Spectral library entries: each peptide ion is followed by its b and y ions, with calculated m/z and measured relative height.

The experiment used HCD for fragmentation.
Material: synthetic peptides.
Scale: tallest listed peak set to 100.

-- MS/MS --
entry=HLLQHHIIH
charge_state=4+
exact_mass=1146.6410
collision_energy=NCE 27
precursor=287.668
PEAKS
156.077	79.0 y1
251.150	100.0 b2
269.161	27.0 y2
328.685	10.0 y5^2+
364.234	14.0 b3
382.245	11.0 y3
519.304	8.0 y4
629.352	4.0 b5

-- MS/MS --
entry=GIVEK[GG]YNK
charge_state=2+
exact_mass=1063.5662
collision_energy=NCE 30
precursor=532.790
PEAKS
147.113	11.0 y1
171.113	41.0 b2
261.156	11.0 y2
270.181	15.0 b3
399.224	2.0 b4
424.219	21.0 y3
447.738	44.0 y6^2+
504.280	7.0 y7^2+
641.362	4.0 b5
666.357	39.0 y4
795.400	81.0 y5
804.425	4.0 b6
894.468	100.0 y6
918.468	2.0 b7

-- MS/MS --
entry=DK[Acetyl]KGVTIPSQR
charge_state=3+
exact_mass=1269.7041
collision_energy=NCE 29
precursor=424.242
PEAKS
175.119	5.0 y1
244.135	33.0 y4^2+
286.140	6.0 b2
303.178	3.0 y2
336.190	4.0 b6^2+
390.210	19.0 y3
414.235	1.0 b3
471.256	3.0 b4
487.262	100.0 y4
570.325	5.0 b5
600.346	2.0 y5
671.372	16.0 b6
701.394	1.0 y6
784.456	2.0 b7

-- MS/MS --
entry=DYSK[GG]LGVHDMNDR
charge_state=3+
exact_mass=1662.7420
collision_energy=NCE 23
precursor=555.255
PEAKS
175.119	2.0 y1
279.098	13.0 b2
366.130	2.0 b3
394.161	6.0 y6^2+
443.695	2.0 y7^2+
472.206	16.0 y8^2+
507.754	2.0 b8^2+
528.748	18.0 y9^2+
535.229	2.0 y4
608.267	2.0 b4
649.817	15.0 y10^2+
693.333	100.0 y11^2+
721.352	3.0 b5
745.322	2.0 b12^2+
774.865	2.0 y12^2+
787.315	2.0 y6
943.405	1.0 y8
1056.489	1.0 y9

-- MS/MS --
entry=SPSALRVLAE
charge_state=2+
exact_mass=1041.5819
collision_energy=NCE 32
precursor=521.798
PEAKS
148.060	24.0 y1
185.092	30.0 b2
219.098	26.0 y2
272.124	6.0 b3
306.677	5.0 b6^2+
343.161	3.0 b4
356.211	9.0 b7^2+
386.240	2.0 y7^2+
412.753	5.0 b8^2+
448.272	3.0 b9^2+
456.245	2.0 b5
478.282	32.0 y9^2+
587.351	15.0 y5
612.346	9.0 b6
700.435	27.0 y6
711.415	17.0 b7
771.472	33.0 y7
824.499	21.0 b8
858.504	100.0 y8
895.536	10.0 b9
955.557	6.0 y9

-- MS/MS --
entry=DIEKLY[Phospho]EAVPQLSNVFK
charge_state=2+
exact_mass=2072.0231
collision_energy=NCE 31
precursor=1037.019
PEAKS
147.113	4.0 y1
229.118	6.0 b2
294.181	13.0 y2
358.161	5.0 b3
393.250	2.0 y3
486.256	5.0 b4
507.293	6.0 y4
594.325	13.0 y5
599.340	16.0 b5
707.409	6.0 y6
835.467	1.0 y7
842.370	9.0 b6
858.442	12.0 y14^2+
890.432	3.0 b15^2+
922.963	1.0 y15^2+
932.520	100.0 y8
971.412	6.0 b7
979.505	3.0 y16^2+
1031.588	12.0 y9
1042.449	9.0 b8
1102.625	8.0 y10
1141.518	37.0 b9
1231.668	9.0 y11
1366.629	3.0 b11
1474.698	11.0 y12
1479.713	2.0 b12
1587.782	7.0 y13

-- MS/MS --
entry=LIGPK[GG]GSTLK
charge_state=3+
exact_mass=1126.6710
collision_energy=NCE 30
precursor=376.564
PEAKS
147.113	42.0 y1
227.175	16.0 b2
260.197	11.0 y2
284.197	3.0 b3
312.197	1.0 b5^2+
361.245	6.0 y3
374.222	2.0 y6^2+
422.748	100.0 y7^2+
448.277	7.0 y4
451.259	49.0 y8^2+
505.298	56.0 y5
507.801	5.0 y9^2+
747.436	16.0 y6
844.489	10.0 y7
901.510	7.0 y8

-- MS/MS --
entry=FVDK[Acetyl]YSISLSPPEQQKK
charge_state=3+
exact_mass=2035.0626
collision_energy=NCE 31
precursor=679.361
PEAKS
147.113	8.0 y1
247.144	14.0 b2
275.208	3.0 y2
362.171	4.0 b3
379.214	9.0 y6^2+
427.740	57.0 y7^2+
471.256	10.0 y8^2+
491.748	2.0 b8^2+
531.325	5.0 y4
532.277	7.0 b4
571.314	5.0 y10^2+
660.367	4.0 y5
671.372	5.0 y12^2+
695.340	11.0 b5
752.904	7.0 y13^2+
757.420	39.0 y6
782.372	8.0 b6
837.957	5.0 y14^2+
854.473	100.0 y7
895.456	19.0 b7
941.505	41.0 y8
945.004	4.0 y16^2+
982.488	4.0 b8
1054.589	8.0 y9
1141.621	21.0 y10
1254.705	3.0 y11
1341.737	5.0 y12
1504.801	2.0 y13
1505.752	1.0 b13

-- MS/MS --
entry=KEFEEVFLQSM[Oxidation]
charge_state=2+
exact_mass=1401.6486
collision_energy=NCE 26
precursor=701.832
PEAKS
166.053	32.0 y1
253.085	100.0 y2
258.145	2.0 b2
381.144	24.0 y3
405.213	3.0 b3
455.221	2.0 b7^2+
494.228	17.0 y4
511.763	3.0 b8^2+
534.256	5.0 b4
619.309	5.0 b10^2+
641.296	21.0 y5
663.298	10.0 b5
740.365	4.0 y6
762.367	41.0 b6
869.407	1.0 y7
909.435	38.0 b7
1022.519	42.0 b8
1150.578	52.0 b9
1237.610	14.0 b10

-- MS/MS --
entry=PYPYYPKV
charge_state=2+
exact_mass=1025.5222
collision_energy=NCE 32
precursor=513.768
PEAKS
118.086	5.0 y1
246.181	15.0 y2
261.123	73.0 b2
343.234	100.0 y3
358.176	4.0 b3
383.710	27.0 y6^2+
465.242	3.0 y7^2+
506.297	33.0 y4
521.239	10.0 b4
669.361	11.0 y5
684.303	5.0 b5
766.413	80.0 y6
929.477	11.0 y7

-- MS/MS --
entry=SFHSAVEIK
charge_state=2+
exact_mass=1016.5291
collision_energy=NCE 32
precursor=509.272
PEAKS
147.113	41.0 y1
235.108	6.0 b2
260.197	53.0 y2
372.167	29.0 b3
379.677	2.0 b7^2+
389.239	7.0 y3
392.222	100.0 y7^2+
459.199	10.0 b4
465.756	8.0 y8^2+
488.308	5.0 y4
530.236	12.0 b5
559.345	13.0 y5
629.304	17.0 b6
646.377	56.0 y6
758.347	30.0 b7
783.436	28.0 y7
871.431	3.0 b8

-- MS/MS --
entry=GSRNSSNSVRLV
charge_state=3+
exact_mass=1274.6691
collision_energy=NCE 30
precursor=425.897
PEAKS
118.086	15.0 y1
145.061	2.0 b2
231.170	4.0 y2
243.674	2.0 y4^2+
251.622	3.0 b5^2+
287.190	3.0 y5^2+
295.138	2.0 b6^2+
301.162	8.0 b3
344.211	4.0 y6^2+
352.160	3.0 b7^2+
387.271	73.0 y3
395.676	4.0 b8^2+
415.205	19.0 b4
445.210	5.0 b9^2+
486.340	58.0 y4
502.237	18.0 b5
523.260	14.0 b10^2+
566.315	10.0 y10^2+
573.372	100.0 y5
589.269	23.0 b6
687.415	42.0 y6
703.312	13.0 b7
774.447	7.0 y7
790.344	3.0 b8